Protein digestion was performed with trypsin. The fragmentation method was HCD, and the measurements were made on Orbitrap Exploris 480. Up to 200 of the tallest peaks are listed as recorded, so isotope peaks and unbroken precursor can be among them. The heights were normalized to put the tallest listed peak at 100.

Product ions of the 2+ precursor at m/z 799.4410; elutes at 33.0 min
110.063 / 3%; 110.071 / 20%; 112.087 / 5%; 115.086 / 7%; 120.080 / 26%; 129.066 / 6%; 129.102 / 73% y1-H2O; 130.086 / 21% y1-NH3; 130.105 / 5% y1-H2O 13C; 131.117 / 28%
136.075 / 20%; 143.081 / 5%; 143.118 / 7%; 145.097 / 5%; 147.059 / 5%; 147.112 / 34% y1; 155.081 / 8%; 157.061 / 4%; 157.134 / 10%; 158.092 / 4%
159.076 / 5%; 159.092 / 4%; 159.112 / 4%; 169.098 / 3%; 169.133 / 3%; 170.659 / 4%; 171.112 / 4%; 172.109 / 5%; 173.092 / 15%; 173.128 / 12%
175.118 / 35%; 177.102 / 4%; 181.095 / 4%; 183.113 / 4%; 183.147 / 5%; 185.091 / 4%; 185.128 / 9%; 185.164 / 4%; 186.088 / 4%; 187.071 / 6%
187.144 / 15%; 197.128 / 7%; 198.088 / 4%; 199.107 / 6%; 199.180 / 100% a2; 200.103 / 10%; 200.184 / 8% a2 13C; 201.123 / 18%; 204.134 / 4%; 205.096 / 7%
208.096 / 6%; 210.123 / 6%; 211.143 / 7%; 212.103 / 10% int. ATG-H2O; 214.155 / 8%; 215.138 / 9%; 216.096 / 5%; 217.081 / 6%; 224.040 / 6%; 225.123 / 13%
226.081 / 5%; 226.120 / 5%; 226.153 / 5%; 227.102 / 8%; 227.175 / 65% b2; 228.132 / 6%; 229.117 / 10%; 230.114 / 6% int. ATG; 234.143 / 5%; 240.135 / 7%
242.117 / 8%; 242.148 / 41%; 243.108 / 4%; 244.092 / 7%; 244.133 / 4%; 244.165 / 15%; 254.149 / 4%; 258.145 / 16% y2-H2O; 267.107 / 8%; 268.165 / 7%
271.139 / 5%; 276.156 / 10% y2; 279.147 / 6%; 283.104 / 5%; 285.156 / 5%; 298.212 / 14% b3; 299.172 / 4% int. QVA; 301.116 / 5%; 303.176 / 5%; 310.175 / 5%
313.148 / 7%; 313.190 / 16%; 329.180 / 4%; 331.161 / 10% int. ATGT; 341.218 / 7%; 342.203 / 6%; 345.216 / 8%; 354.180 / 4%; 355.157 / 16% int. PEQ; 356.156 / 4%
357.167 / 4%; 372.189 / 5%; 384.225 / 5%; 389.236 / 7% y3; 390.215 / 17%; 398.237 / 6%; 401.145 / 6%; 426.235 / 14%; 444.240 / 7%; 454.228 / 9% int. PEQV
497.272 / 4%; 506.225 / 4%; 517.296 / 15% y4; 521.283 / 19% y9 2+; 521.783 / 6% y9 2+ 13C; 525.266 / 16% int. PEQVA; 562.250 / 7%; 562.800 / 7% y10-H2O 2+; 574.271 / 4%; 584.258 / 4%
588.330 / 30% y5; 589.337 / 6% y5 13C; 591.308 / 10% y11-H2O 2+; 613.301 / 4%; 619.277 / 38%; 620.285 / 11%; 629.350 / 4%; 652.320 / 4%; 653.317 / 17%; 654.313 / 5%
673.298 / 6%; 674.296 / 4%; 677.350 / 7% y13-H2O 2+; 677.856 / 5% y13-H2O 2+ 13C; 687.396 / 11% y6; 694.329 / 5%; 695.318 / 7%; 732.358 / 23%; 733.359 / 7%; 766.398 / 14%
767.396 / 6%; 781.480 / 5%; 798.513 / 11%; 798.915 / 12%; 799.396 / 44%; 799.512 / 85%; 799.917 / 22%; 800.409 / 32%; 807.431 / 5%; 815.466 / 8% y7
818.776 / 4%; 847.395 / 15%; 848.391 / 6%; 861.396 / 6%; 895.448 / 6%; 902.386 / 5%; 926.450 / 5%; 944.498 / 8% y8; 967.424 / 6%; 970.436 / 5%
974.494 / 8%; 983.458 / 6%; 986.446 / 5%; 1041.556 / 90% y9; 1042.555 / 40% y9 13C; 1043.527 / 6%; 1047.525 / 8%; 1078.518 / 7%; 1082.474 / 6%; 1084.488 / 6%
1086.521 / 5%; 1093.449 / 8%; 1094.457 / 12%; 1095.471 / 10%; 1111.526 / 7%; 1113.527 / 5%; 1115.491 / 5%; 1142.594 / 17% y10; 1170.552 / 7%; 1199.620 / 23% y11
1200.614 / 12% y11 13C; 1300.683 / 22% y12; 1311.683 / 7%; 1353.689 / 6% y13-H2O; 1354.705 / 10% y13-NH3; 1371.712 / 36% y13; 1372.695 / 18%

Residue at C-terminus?
K (lysine).

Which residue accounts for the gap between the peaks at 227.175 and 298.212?
A difference of 71.037 is observed; it matches alanine (A), residue mass 71.037.

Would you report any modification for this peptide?
No, nothing to report.

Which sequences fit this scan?
IIATGTPEQVAQIEK [99%]